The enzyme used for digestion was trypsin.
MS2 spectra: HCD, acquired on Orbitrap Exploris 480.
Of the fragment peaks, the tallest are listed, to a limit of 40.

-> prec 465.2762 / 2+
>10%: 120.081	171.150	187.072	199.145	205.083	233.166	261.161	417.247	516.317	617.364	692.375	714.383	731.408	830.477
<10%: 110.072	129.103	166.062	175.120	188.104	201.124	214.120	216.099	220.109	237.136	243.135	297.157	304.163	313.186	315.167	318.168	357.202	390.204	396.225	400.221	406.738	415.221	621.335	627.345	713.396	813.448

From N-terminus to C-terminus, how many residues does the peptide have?
8 residues in total.

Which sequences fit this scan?
VVNTVLER
Estimated confidence: high, 99%

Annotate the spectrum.
175.12 = y1, 304.16 = y2, 417.25 = y3, 516.32 = y4, 617.36 = y5, 731.41 = y6, 830.48 = y7, 199.15 = b2, 313.19 = b3, 400.22 = y3-NH3, 713.40 = y6-H2O, 714.38 = y6-NH3, 357.20 = y6-H2O^2+, 813.45 = y7-NH3, 406.74 = y7-H2O^2+, 396.23 = b4-H2O, 171.15 = a2, 188.10 = int. NT-CO, 201.12 = int. TV, 214.12 = int. VN, 216.10 = int. NT, 243.14 = int. LE, 297.16 = int. VNT-H2O, 315.17 = int. VNT

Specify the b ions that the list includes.
b2 and b3.

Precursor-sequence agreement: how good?
The error is +3.9 ppm, given a calculated m/z of 465.2744.

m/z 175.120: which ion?
m/z 175.120, ion y1, the last residue (R), charge 1+.